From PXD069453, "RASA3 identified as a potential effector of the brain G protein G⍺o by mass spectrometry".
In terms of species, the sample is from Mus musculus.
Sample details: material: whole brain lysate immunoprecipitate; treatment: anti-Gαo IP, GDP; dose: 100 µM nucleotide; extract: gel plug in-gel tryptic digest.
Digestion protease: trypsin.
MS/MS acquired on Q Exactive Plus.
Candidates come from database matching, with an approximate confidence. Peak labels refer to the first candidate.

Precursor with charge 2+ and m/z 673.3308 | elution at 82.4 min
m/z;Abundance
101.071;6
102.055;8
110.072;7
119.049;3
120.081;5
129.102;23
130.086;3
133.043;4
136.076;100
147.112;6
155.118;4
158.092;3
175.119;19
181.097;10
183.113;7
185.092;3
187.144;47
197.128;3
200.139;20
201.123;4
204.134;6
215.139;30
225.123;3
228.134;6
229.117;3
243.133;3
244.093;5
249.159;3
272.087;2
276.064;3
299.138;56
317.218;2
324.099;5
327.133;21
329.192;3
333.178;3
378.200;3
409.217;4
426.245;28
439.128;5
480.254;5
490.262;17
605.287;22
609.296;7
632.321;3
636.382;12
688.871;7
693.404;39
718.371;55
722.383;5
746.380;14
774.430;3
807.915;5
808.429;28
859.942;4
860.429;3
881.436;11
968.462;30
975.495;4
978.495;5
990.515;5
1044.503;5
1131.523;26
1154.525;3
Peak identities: 175.119 y1 +R, 329.192 y3 +GP, 426.245 y4 +P, 636.382 y6 +PL, 693.404 y7 +G, 808.429 y8 +D, 968.462 y9 +C[+57.0215], 1131.523 y10 +Y, 215.139 b2 +TL, 378.200 b3 +Y, 158.092 y1-NH3, 409.217 y4-NH3, 197.128 b2-H2O, 187.144 a2, 276.064 internal C[+57.0215]D, 324.099 internal YC[+57.0215], 439.128 internal YC[+57.0215]D, 133.043 imm(C(cam)), 136.076 imm(Y)
Top hit: TLYC[+57.0215]DGPLPGPR (very high)
Modifications: carbamidomethylation on C4 | Elemental formula: C59H92N16O18S | Theoretical neutral mass: 1344.6496 Da | Precursor mass error: -1.9 ppm | Intensity explained: 49% | Cleavages seen: 8 of 11 | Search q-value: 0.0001 | Protein match: Apical junction component 1 homolog (Ajm1, A2AJA9) | Protein's organism: Mus musculus | Measured neutral mass: 1344.647 Da